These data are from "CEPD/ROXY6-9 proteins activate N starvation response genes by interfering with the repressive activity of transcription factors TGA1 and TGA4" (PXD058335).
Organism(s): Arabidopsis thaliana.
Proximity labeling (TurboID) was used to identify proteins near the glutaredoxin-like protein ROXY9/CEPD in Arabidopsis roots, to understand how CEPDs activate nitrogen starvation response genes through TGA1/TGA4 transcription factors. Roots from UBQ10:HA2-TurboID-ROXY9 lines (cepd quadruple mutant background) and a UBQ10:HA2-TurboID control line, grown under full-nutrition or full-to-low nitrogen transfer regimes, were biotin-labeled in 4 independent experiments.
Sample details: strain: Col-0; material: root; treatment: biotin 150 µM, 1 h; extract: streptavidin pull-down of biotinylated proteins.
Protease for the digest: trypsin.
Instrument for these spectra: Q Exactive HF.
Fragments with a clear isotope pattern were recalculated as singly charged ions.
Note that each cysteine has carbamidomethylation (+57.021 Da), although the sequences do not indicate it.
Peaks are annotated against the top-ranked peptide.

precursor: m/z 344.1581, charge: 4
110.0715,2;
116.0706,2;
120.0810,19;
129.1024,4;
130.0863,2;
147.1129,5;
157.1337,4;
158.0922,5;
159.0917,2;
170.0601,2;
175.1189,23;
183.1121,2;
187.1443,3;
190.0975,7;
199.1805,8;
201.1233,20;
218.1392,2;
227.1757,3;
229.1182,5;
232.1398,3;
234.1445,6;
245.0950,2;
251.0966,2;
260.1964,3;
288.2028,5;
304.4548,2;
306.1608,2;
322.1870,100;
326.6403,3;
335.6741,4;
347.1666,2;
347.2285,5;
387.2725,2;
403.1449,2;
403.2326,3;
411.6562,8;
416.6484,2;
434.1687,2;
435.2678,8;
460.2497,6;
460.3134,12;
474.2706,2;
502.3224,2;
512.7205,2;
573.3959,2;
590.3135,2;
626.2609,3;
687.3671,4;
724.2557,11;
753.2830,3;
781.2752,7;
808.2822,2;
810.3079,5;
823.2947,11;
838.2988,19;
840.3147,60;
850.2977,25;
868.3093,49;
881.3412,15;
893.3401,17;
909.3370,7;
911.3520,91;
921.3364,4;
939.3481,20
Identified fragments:
175.12,y1
322.19,y2
435.27,y3
218.14,y3^2
724.26,b7
781.28,b8
868.31,b9
939.35,b10
158.09,y1-NH3
850.30,b9-H2O
921.34,b10-H2O
753.28,a8
840.31,a9
911.35,a10
120.08,F immonium
Matches: {"AGQQVSDGSALFR plus a calcium ion in place of two protons (+37.947 Da), site not determined": "90%"}
Neutral mass: 1372.603 Da